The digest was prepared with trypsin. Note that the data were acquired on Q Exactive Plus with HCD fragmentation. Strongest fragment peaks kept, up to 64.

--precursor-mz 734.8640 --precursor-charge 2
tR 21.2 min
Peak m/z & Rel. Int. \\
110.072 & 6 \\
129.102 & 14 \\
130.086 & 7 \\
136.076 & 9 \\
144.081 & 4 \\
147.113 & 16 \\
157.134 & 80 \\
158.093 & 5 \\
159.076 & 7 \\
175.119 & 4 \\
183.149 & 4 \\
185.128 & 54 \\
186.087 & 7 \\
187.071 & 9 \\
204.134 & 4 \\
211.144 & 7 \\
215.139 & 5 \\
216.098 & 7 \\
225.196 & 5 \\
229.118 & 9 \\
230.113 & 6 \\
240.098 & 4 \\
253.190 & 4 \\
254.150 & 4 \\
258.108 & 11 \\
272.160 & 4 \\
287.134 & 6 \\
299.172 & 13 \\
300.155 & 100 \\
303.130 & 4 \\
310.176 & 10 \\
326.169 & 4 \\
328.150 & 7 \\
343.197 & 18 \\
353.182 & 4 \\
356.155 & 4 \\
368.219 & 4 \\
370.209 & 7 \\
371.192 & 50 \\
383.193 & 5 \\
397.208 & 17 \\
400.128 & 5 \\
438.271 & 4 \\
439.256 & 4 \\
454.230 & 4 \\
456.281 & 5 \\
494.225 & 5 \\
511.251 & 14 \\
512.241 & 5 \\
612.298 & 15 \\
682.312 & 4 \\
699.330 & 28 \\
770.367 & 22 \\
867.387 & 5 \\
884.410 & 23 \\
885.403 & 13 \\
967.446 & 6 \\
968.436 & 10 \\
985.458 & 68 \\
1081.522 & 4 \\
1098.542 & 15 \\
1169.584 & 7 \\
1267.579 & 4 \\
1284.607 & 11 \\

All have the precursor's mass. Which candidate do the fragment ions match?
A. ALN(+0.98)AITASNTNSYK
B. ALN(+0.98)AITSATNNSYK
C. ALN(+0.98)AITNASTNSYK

Option: C; peptide: ALN(+0.98)AITNASTNSYK. Ion types: b and y; matched: 13 for A, 12 for B and 15 for C.

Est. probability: 99%
Peak assignments: 147.113: y1 | 310.176: y2 | 397.208: y3 | 511.251: y4 | 612.298: y5 | 699.330: y6 | 770.367: y7 | 884.410: y8 | 985.458: y9 | 1098.542: y10 | 1169.584: y11 | 1284.607: y12 | 185.128: b2 | 300.155: b3 | 371.192: b4 | 129.102: y1-H2O | 130.086: y1-NH3 | 494.225: y4-NH3 | 867.387: y8-NH3 | 967.446: y9-H2O | 968.436: y9-NH3 | 1081.522: y10-NH3 | 1267.579: y12-NH3 | 353.182: b4-H2O | 157.134: a2 | 272.160: a3 | 343.197: a4 | 158.093: internal NA-CO | 159.076: internal AS | 186.087: internal NA | 187.071: internal N(+0.98)A | 215.139: internal IT | 216.098: internal TN | 229.118: internal LN(+0.98) | 287.134: internal TNA | 303.130: internal STN | 136.076: immonium Y